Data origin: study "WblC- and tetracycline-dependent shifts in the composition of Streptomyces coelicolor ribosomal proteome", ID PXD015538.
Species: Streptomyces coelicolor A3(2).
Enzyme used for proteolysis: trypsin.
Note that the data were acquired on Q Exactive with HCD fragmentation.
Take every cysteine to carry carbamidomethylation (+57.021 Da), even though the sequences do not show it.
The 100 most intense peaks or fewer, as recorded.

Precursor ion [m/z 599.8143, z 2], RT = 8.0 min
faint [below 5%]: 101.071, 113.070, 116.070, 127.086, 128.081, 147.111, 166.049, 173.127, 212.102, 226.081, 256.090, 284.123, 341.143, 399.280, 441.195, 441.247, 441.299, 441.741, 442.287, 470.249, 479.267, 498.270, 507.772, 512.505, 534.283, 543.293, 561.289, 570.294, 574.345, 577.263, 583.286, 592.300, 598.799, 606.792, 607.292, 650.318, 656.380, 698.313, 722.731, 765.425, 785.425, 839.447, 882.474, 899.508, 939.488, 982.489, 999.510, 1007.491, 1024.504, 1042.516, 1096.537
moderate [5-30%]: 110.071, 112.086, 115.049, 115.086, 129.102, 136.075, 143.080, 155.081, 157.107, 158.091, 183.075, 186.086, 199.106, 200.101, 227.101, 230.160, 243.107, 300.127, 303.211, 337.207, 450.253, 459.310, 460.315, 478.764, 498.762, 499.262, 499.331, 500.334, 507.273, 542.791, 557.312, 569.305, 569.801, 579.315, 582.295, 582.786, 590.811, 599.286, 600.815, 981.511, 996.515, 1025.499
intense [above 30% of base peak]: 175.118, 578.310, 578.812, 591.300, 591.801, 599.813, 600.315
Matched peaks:
  175.12 y1
  459.31 y3
  337.21 y5++
  899.51 y7
  450.25 y7++
  478.76 y8++
  507.27 y9++
  542.79 y10++
  115.05 b1
  186.09 b2
  243.11 b3
  300.13 b4
  1024.50 b10
  157.11 y1-H2O
  441.30 y3-H2O
  442.29 y3-NH3
  557.31 y4-NH3
  656.38 y5-NH3
  785.43 y6-NH3
  882.47 y7-NH3
  441.25 y7-H2O++
  441.74 y7-NH3++
  939.49 y8-NH3
  470.25 y8-NH3++
  996.52 y9-NH3
  498.27 y9-H2O++
  498.76 y9-NH3++
  534.28 y10-NH3++
  1007.49 b10-NH3
  158.09 a2
  590.81 parent-H2O++
  591.30 parent-NH3++
  599.81 parent++
  127.09 int. GP-CO
  155.08 int. GP
  199.11 int. PE-CO
  212.10 int. GGP
  227.10 int. PE
  284.12 int. GPE
  341.14 int. GGPE
  441.20 int. PEVD
  112.09 immonium R-NH3
  460.32 y3 isotope
  479.27 y8++ isotope
  499.26 y9-NH3++ isotope
  507.77 y9++ isotope
  543.29 y10++ isotope
  591.80 parent-NH3++ isotope
  592.30 parent-NH3++ 2nd isotope
  600.32 parent++ isotope
  600.82 parent++ 2nd isotope
Rank 1: (carb)-AAGGPEVDKRR
How sure: very likely, 90%
PTMs: carbamylation on the N-terminus
Elemental formula: C48H83N19O17
Calculated mass: 1197.6214 Da
Precursor error: -6.2 ppm
Cleavages seen: 7 of 10
From protein: Large ribosomal subunit protein bL9 (rplI, Q9X8U5)
Location: 104-114